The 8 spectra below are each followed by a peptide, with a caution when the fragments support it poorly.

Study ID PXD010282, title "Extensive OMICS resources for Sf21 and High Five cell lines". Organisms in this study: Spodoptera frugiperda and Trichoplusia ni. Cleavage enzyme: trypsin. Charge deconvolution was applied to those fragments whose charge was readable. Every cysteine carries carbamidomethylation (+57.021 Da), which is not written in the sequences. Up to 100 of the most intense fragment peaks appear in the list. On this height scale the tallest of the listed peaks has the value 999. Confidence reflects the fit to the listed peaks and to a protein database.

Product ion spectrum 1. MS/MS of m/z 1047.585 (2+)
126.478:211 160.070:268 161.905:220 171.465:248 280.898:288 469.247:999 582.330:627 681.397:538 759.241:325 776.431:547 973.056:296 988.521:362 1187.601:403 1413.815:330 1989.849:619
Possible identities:
- (-17.03)-QFPILVLLAQPDIPEYVR - 90%
Chemical formula: C101H156N22O26 | Cleavages seen: 6 of 17
Fragment matches: b4 (469.25), b5 (582.33), b6 (681.40), y6 (776.43), y8 (988.52), y10 (1187.60), b13-H2O (1413.82)

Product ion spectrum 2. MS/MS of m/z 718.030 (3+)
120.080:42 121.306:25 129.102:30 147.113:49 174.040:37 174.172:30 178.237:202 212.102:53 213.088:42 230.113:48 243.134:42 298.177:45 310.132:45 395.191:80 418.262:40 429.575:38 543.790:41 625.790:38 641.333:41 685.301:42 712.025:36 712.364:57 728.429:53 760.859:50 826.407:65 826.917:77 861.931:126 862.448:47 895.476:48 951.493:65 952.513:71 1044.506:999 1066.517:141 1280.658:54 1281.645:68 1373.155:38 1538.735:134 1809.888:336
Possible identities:
- QTISALEETLDFDRDGLTK - 99%
Chemical formula: C92H150N24O35 | Cleavages seen: 10 of 18
Fragment matches: Imm-F (120.08), y1-H2O (129.10), y1 (147.11), b2-H2O (212.10), b2-NH3 (213.09), b2 (230.11), y4 (418.26), precursor-H2O(3+) (712.03), precursor-NH3(3+) (712.36), y13-H2O(2+) (760.86), y14(2+) (826.41), y15(2+) (861.93), y8 (951.49), y9 (1066.52), y11 (1280.66), y13 (1538.74), y16 (1809.89)

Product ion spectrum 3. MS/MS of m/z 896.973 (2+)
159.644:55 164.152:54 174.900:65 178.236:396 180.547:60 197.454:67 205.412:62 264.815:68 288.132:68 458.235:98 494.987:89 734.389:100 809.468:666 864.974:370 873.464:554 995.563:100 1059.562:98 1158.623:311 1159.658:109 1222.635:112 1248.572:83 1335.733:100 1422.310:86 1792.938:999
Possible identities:
- KSGGQIYSVPIGGM(+15.99)VQR - 90%
Chemical formula: C77H129N23O24S | Cleavages seen: 4 of 16
Fragment matches: b5 (458.24), b7 (734.39), y8-CH4SO (809.47), precursor-CH4SO(2+) (864.97), y8 (873.46), y10-CH4SO (995.56), y10 (1059.56), y11 (1222.64), y12 (1335.73), precursor (1792.94)

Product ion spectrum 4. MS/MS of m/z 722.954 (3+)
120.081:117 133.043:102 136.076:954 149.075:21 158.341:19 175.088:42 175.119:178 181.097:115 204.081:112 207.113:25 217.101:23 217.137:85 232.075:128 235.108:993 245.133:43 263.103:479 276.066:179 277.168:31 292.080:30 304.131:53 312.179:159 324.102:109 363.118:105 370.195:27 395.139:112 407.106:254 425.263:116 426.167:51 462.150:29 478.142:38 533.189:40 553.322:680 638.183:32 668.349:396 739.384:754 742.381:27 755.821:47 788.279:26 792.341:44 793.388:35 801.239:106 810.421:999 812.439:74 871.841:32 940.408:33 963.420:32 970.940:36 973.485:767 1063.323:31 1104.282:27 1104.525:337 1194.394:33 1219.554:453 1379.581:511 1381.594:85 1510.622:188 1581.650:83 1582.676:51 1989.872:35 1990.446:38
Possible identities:
- DFYCAMCDMYAADGAIHR - 99%
Chemical formula: C91H131N25O29S4 | Cleavages seen: 15 of 17
Fragment matches: Imm-F (120.08), Imm-C(cam) (133.04), Imm-Y (136.08), y1 (175.12), internal CA-CO (204.08), internal CA (232.08), a2 (235.11), b2 (263.10), internal CD (276.07), y5(2+) (277.17), internal MC (292.08), y2 (312.18), internal YC (324.10), internal CAM (363.12), y7(2+) (370.20), internal YCA (395.14), internal MCD (407.11), y3 (425.26), b3 (426.17), internal AMCD (478.14), y5 (553.32), y6 (668.35), y7 (739.38), y13(2+) (755.82), b6 (788.28), y8-NH3 (793.39), y8 (810.42), y9 (973.49), b8 (1063.32), y10 (1104.53), y11 (1219.55), y12 (1379.58), y13 (1510.62), y14 (1581.65)

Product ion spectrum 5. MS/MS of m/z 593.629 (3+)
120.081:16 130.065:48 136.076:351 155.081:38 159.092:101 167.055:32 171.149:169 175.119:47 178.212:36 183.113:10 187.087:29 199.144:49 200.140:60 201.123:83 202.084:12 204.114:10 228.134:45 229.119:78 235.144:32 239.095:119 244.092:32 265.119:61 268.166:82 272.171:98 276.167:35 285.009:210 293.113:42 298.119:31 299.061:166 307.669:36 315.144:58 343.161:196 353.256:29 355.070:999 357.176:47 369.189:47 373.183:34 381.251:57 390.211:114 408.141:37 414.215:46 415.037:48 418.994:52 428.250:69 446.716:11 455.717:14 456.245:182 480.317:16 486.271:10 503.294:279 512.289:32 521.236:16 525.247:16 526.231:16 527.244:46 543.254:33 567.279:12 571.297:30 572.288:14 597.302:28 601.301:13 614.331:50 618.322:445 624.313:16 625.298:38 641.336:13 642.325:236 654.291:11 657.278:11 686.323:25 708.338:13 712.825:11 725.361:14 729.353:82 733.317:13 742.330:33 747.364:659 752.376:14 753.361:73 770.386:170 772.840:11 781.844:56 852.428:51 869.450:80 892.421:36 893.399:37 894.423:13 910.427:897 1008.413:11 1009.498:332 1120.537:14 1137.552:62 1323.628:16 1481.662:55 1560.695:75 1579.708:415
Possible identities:
- VENLWQVYEDLNTR - 99%
Chemical formula: C79H119N21O26 | Cleavages seen: 12 of 13
Fragment matches: Imm-Y (136.08), Imm-W (159.09), y1 (175.12), internal NL-CO (200.14), a2 (201.12), internal NL (228.13), b2 (229.12), internal EN (244.09), internal YE-CO (265.12), y2 (276.17), internal YE (293.11), internal WQ (315.14), b3 (343.16), internal ENL (357.18), y3-NH3 (373.18), y3 (390.21), internal YED (408.14), internal NLW (414.22), a4 (428.25), y7-H2O(2+) (446.72), y7(2+) (455.72), b4 (456.25), y4-NH3 (486.27), y4 (503.29), internal ENLW (543.25), a5 (614.33), y5 (618.32), b5-H2O (624.31), b5-NH3 (625.30), b5 (642.33), y6-H2O (729.35), y6 (747.36), b6-H2O (752.38), b6-NH3 (753.36), b6 (770.39), b7-NH3 (852.43), b7 (869.45), y7-H2O (892.42), y7-NH3 (893.40), y7 (910.43), y8 (1009.50), y9-NH3 (1120.54), y9 (1137.55), y10 (1323.63)

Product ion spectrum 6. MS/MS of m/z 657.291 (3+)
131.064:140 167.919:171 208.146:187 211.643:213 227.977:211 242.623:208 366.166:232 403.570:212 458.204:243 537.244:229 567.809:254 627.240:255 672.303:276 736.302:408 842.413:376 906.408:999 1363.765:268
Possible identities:
- AHHAQGETTMGLDM(+15.99)QNGR - 60%
Fragment matches: b7(2+) (366.17), b9-H2O(2+) (458.20), y6-CH4SO (672.30), y6 (736.30), y8-CH4SO (842.41), y8 (906.41)

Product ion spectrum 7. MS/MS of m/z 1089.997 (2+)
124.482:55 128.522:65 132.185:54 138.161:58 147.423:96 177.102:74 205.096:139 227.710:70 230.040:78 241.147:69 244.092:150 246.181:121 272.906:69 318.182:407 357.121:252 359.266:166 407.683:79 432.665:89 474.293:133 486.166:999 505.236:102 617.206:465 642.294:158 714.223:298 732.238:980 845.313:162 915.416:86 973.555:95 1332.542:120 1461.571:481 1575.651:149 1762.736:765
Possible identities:
- GFLVSTLECQECLHQSDR - 90%
Chemical formula: C90H143N27O32S2 | Cleavages seen: 8 of 17
Fragment matches: a2 (177.10), b2 (205.10), b3 (318.18), y4 (505.24), y5 (642.29), y7 (915.42), y10 (1332.54), y11 (1461.57), y14 (1762.74)

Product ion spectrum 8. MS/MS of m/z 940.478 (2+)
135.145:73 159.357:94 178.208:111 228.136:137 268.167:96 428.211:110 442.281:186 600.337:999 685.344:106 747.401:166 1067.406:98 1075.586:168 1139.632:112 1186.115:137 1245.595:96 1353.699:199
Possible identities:
- ATLM(+15.99)SEGVTNLFPVQEK - 60%
Fragment matches: internal NL (228.14), b3-H2O (268.17), y5 (600.34), y6 (747.40), y9 (1075.59)